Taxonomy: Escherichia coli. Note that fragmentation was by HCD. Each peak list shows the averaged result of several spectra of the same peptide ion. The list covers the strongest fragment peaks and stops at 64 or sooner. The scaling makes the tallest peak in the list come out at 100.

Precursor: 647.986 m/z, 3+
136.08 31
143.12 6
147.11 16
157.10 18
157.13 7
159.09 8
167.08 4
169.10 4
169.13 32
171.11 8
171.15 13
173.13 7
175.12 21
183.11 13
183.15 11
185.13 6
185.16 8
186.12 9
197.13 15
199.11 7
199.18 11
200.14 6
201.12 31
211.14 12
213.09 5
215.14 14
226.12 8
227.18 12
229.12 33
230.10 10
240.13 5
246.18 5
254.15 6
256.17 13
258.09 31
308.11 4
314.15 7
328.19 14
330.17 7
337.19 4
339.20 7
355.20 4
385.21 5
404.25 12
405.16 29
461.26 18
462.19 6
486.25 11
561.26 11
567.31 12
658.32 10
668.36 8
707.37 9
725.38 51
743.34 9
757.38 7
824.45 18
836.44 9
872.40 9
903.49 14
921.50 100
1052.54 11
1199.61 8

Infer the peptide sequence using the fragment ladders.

Neutral precursor mass: 1940.936 Da, from m/z 647.986 at charge 3+.

For the y series, read from the C-terminus and start from water plus a proton (19.018):
y1 147.11: +128.09 = K
y2 246.18: +99.07 = V
y4 404.25: +158.07 = possibly A + S, or G + T
y5 567.31: +163.06 = Y
y6 668.36: +101.05 = T
y7 725.38: +57.02 = G
y8 824.45: +99.07 = V
y9 921.50: +97.05 = P
y10 1052.54: +131.04 = M
y11 1199.61: +147.07 = F
End of the y ladder to MH+: 742.33 = a stretch that the mass alone does not identify

b series read N-terminus first; origin at a proton (1.007):
b(n) 157.10: +156.09 = possibly R, or G + V
b(n) 256.17: +99.07 = V
b(n) 385.21: +129.04 = E
b(n) 486.25: +101.04 = T
b(n) 743.34: +257.09 = possibly E + Q

That gives [156.09]VET[257.09]FMPVGTY[158.07]VK; these steps do not settle the rest.

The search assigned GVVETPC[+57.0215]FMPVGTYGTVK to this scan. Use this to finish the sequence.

- GV: calculated 156.090, observed 156.09
- PC[+57.0215]: calculated 257.083, observed 257.09
- GT: calculated 158.069, observed 158.07
Calculated mass 1940.938 Da; observed 1940.936 Da.

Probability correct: 99%
Fragment matches:
147.11 → y_1
246.18 → y_2
404.25 → y_4
567.31 → y_5
668.36 → y_6
725.38 → y_7
824.45 → y_8
921.50 → y_9
461.26 → y_9 2+
1052.54 → y_10
1199.61 → y_11
157.10 → b_2
256.17 → b_3
385.21 → b_4
486.25 → b_5
743.34 → b_7
707.37 → y_7-H2O
903.49 → y_9-H2O
872.40 → b_8-H2O
169.13 → internal PV-CO
171.11 → internal TP-CO
173.13 → internal TV-CO
183.11 → internal TV-H2O
197.13 → internal PV
199.11 → internal TP
201.12 → internal TV
229.12 → internal VE
230.10 → internal PC[+57.0215]-CO
254.15 → internal PVG
258.09 → internal PC[+57.0215]
308.11 → internal C[+57.0215]F
328.19 → internal VVE
330.17 → internal VET
355.20 → internal PVGT
405.16 → internal PC[+57.0215]F
136.08 → imm Y